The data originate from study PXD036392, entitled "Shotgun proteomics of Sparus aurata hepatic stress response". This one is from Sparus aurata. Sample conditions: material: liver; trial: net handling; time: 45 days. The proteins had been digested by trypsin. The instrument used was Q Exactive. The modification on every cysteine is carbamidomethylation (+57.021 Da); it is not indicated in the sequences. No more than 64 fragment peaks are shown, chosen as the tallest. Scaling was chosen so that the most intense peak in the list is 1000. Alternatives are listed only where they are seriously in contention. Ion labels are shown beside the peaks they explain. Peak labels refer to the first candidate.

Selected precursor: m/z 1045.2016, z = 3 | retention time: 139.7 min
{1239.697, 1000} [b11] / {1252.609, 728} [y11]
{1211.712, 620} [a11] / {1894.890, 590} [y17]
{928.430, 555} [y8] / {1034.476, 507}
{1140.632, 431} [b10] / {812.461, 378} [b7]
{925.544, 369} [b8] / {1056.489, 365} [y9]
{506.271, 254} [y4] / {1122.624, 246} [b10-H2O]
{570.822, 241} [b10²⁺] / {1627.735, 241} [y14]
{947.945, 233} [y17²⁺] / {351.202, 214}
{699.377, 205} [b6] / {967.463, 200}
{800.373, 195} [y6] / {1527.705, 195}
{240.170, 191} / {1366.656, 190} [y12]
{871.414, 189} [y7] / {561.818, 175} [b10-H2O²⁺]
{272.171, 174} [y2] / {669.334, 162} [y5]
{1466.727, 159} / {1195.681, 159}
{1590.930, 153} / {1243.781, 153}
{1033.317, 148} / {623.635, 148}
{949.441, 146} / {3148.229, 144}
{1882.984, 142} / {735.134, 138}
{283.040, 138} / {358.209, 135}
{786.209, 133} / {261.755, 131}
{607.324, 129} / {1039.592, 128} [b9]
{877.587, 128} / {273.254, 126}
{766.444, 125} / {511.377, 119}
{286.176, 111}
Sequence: ARLTEQILNTVPGITCNPVQGAMYSFPR, very high, 99%
Formula: C137H221N39O41S2
Error: -0.6 ppm
Explained intensity: 65%
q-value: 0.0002
Neutral mass: 3132.583 Da
Residues whose order the peaks leave open: A1-Q6, P12-I14, T15-C16, P18-V19, S25-F26, P27-R28